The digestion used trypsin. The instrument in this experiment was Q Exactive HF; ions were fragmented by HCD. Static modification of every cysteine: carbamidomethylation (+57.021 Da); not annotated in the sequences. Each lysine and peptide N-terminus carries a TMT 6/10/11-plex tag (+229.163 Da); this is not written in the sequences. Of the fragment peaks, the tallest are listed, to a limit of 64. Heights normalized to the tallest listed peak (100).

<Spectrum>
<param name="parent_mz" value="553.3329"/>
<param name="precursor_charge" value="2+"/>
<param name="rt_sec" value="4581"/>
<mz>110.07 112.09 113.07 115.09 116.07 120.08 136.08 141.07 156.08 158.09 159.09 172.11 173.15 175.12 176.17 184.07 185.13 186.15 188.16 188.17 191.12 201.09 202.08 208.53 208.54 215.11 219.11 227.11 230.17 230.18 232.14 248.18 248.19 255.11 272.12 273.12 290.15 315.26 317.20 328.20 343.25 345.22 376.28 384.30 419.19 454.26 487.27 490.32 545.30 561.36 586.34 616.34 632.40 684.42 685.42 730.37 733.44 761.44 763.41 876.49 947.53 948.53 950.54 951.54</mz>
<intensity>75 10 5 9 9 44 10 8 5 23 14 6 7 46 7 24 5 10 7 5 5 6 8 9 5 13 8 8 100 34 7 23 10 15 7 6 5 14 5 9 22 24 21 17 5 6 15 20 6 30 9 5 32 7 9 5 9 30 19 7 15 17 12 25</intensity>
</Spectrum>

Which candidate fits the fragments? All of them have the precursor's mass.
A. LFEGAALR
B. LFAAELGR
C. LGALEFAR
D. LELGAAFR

Option B: LFAAELGR.

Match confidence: confident
Peaks accounted for:
- 175.12: y1 +R
- 232.14: y2 +G
- 345.22: y3 +L
- 545.30: y5 +AE
- 616.34: y6 +A
- 763.41: y7 +F
- 343.25: b1 +L
- 490.32: b2 +F
- 561.36: b3 +A
- 632.40: b4 +A
- 761.44: b5 +E
- 158.09: y1-NH3
- 215.11: y2-NH3
- 328.20: y3-NH3
- 315.26: a1
- 733.44: a5
- 272.12: int AAE
- 290.15: int FAA
- 419.19: int FAAE
- 112.09: immonium R-NH3
- 120.08: immonium F
- 230.17: tag ion